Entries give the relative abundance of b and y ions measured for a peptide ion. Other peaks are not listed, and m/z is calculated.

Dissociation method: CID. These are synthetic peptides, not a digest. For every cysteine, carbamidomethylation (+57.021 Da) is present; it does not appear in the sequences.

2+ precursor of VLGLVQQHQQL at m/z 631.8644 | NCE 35
213.16 [9] "b2"; 260.16 [4] "y2"; 270.18 [19] "b3"; 383.27 [27] "b4"; 388.22 [3] "y3"; 391.20 [1] "y6²⁺"; 438.26 [2] "b8²⁺"; 440.74 [4] "y7²⁺"; 482.33 [29] "b5"; 497.28 [6] "y8²⁺"
502.29 [9] "b9²⁺"; 525.28 [63] "y4"; 566.32 [100] "b10²⁺"; 582.33 [21] "y10²⁺"; 610.39 [19] "b6"; 653.34 [16] "y5"; 738.45 [11] "b7"; 781.40 [62] "y6"; 875.51 [10] "b8"; 880.46 [68] "y7"
993.55 [5] "y8"; 1003.57 [17] "b9"; 1050.57 [37] "y9"

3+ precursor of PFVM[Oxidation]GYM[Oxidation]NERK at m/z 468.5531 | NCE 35
152.11 [2] "y2²⁺"; 245.13 [29] "b2"; 273.65 [1] "y4²⁺"; 303.21 [13] "y2"; 344.20 [8] "b3"; 347.17 [5] "y5²⁺"; 428.70 [3] "y6²⁺"; 432.26 [4] "y3"; 457.21 [21] "y7²⁺"; 491.23 [8] "b4"
530.73 [22] "y8²⁺"; 546.30 [14] "y4"; 548.25 [62] "b5"; 580.27 [100] "y9²⁺"; 629.27 [10] "b10²⁺"; 653.80 [96] "y10²⁺"; 693.33 [8] "y5"; 711.32 [8] "b6"; 858.35 [2] "b7"; 913.42 [3] "y7"
1101.44 [1] "b9"

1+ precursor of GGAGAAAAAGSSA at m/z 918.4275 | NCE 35
385.18 [6] "b6"; 456.22 [17] "b7"; 463.21 [13] "y6"; 527.26 [38] "b8"; 534.25 [15] "y7"; 598.29 [69] "b9"; 605.29 [10] "y8"; 655.32 [43] "b10"; 676.33 [5] "y9"; 742.35 [88] "b11"
804.38 [5] "y11"; 829.38 [100] "b12"; 861.41 [3] "y12"

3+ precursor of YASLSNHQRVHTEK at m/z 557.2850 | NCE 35
235.11 [15] "b2"; 322.14 [4] "b3"; 377.20 [1] "y3"; 514.26 [1] "y4"; 517.78 [3] "y8²⁺"; 529.26 [1] "b9²⁺"; 574.80 [3] "y9²⁺"; 618.32 [17] "y10²⁺"; 636.30 [3] "b6"; 647.33 [3] "b11²⁺"
674.86 [13] "y11²⁺"; 718.37 [100] "y12²⁺"; 753.89 [47] "y13²⁺"; 762.37 [17] "b13²⁺"

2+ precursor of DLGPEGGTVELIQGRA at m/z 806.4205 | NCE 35
303.18 [13] "y3"; 431.24 [36] "y4"; 493.79 [3] "y9²⁺"; 512.24 [6] "b5"; 544.32 [22] "y5"; 569.26 [4] "b6"; 615.33 [2] "y12²⁺"; 626.28 [5] "b7"; 657.40 [24] "y6"; 663.85 [57] "y13²⁺"
692.36 [100] "y14²⁺"; 727.33 [10] "b8"; 748.91 [9] "y15²⁺"; 761.90 [44] "b15²⁺"; 786.45 [33] "y7"; 826.39 [7] "b9"; 885.52 [18] "y8"; 955.44 [9] "b10"; 986.56 [11] "y9"; 1043.58 [15] "y10"
1068.52 [11] "b11"; 1100.61 [23] "y11"; 1181.60 [21] "b12"; 1229.65 [2] "y12"; 1309.66 [11] "b13"; 1326.70 [4] "y13"; 1366.68 [2] "b14"; 1383.72 [2] "y14"

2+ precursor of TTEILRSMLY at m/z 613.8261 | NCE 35
182.08 [14] "y1"; 203.10 [4] "b2"; 295.17 [22] "y2"; 332.15 [10] "b3"; 401.23 [2] "b7²⁺"; 426.21 [2] "y3"; 445.23 [8] "b4"; 448.26 [4] "y7²⁺"; 466.75 [26] "b8²⁺"; 513.24 [10] "y4"
523.29 [100] "b9²⁺"; 558.31 [6] "b5"; 563.30 [4] "y9²⁺"; 669.34 [16] "y5"; 714.41 [17] "b6"; 782.42 [17] "y6"; 801.45 [5] "b7"; 895.51 [8] "y7"; 932.49 [44] "b8"; 1024.55 [16] "y8"
1045.57 [52] "b9"

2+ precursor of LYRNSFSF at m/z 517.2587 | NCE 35
166.09 [35] "y1"; 253.12 [61] "y2"; 277.15 [7] "b2"; 391.20 [4] "b6²⁺"; 400.19 [6] "y3"; 433.26 [13] "b3"; 434.72 [47] "b7²⁺"; 460.72 [3] "y7²⁺"; 487.22 [5] "y4"; 547.30 [3] "b4"
601.26 [5] "y5"; 634.33 [15] "b5"; 757.36 [26] "y6"; 781.40 [100] "b6"; 868.43 [75] "b7"; 920.43 [3] "y7"

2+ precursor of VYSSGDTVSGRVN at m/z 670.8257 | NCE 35
232.13 [4] "y2"; 263.14 [13] "b2"; 350.17 [9] "b3"; 366.70 [1] "y7²⁺"; 388.23 [6] "y3"; 424.22 [3] "y8²⁺"; 437.20 [2] "b4"; 445.25 [32] "y4"; 452.73 [1] "y9²⁺"; 494.22 [4] "b5"
496.24 [3] "y10²⁺"; 532.28 [100] "y5"; 539.76 [40] "y11²⁺"; 555.26 [21] "b11²⁺"; 604.80 [75] "b12²⁺"; 609.25 [15] "b6"; 621.29 [23] "y12²⁺"; 631.35 [27] "y6"; 710.30 [9] "b7"; 732.40 [27] "y7"
809.37 [28] "b8"; 847.43 [16] "y8"; 896.40 [15] "b9"; 904.45 [21] "y9"; 953.42 [3] "b10"; 991.48 [22] "y10"; 1078.51 [60] "y11"; 1109.52 [21] "b11"; 1208.59 [13] "b12"

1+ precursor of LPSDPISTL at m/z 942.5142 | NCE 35
298.18 [9] "b3"; 320.18 [2] "y3"; 413.20 [37] "b4"; 510.26 [24] "b5"; 530.32 [100] "y5"; 623.34 [80] "b6"; 645.35 [12] "y6"; 710.37 [36] "b7"; 732.38 [2] "y7"; 811.42 [58] "b8"
829.43 [38] "y8"

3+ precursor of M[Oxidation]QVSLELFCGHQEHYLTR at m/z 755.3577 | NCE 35
276.10 [7] "b2"; 375.17 [9] "b3"; 542.27 [1] "y8²⁺"; 552.31 [2] "y4"; 570.78 [2] "y9²⁺"; 575.29 [2] "b5"; 650.80 [6] "y10²⁺"; 689.37 [2] "y5"; 704.33 [2] "b6"; 723.83 [3] "b12²⁺"
724.33 [21] "y11²⁺"; 780.87 [13] "y12²⁺"; 818.42 [2] "y6"; 845.39 [20] "y13²⁺"; 901.94 [16] "y14²⁺"; 945.45 [100] "y15²⁺"; 946.47 [10] "y7"; 994.99 [72] "y16²⁺"; 1059.02 [5] "y17²⁺"

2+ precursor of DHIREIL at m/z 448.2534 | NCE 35
132.10 [3] "y1"; 245.19 [3] "y2"; 253.09 [57] "b2"; 326.16 [44] "b5²⁺"; 366.18 [16] "b3"; 374.23 [25] "y3"; 382.71 [100] "b6²⁺"; 390.74 [58] "y6²⁺"; 522.28 [3] "b4"; 530.33 [30] "y4"
643.41 [64] "y5"; 651.32 [21] "b5"; 764.40 [23] "b6"

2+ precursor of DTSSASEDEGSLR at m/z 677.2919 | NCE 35
217.08 [3] "b2"; 288.20 [6] "y2"; 375.24 [8] "y3"; 391.15 [4] "b4"; 432.26 [26] "y4"; 462.18 [15] "b5"; 482.22 [2] "y9²⁺"; 525.74 [2] "y10²⁺"; 549.22 [8] "b6"; 561.30 [27] "y5"
569.25 [45] "y11²⁺"; 619.78 [30] "y12²⁺"; 793.28 [6] "b8"; 805.37 [29] "y7"; 892.40 [100] "y8"; 922.33 [8] "b9"; 963.44 [27] "y9"; 979.35 [4] "b10"; 1050.47 [16] "y10"; 1066.38 [4] "b11"
1137.50 [11] "y11"; 1179.46 [4] "b12"

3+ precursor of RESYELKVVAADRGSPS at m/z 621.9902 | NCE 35
203.10 [12] "y2"; 309.65 [1] "y6²⁺"; 389.69 [2] "b6²⁺"; 430.22 [1] "y9²⁺"; 453.74 [5] "b7²⁺"; 479.75 [2] "y10²⁺"; 503.26 [98] "y5"; 536.25 [7] "b4"; 543.80 [10] "y11²⁺"; 552.81 [41] "b9²⁺"
588.32 [21] "b10²⁺"; 600.34 [37] "y12²⁺"; 665.29 [54] "b5"; 681.36 [6] "b12²⁺"; 689.32 [44] "y7"; 746.39 [4] "y14²⁺"; 759.41 [6] "b13²⁺"; 760.36 [91] "y8"; 778.37 [75] "b6"; 787.92 [6] "b14²⁺"
789.91 [2] "y15²⁺"; 831.43 [100] "b15²⁺"; 854.43 [2] "y16²⁺"; 859.43 [96] "y9"; 879.96 [2] "b16²⁺"; 906.47 [38] "b7"; 958.50 [38] "y10"; 1005.54 [2] "b8"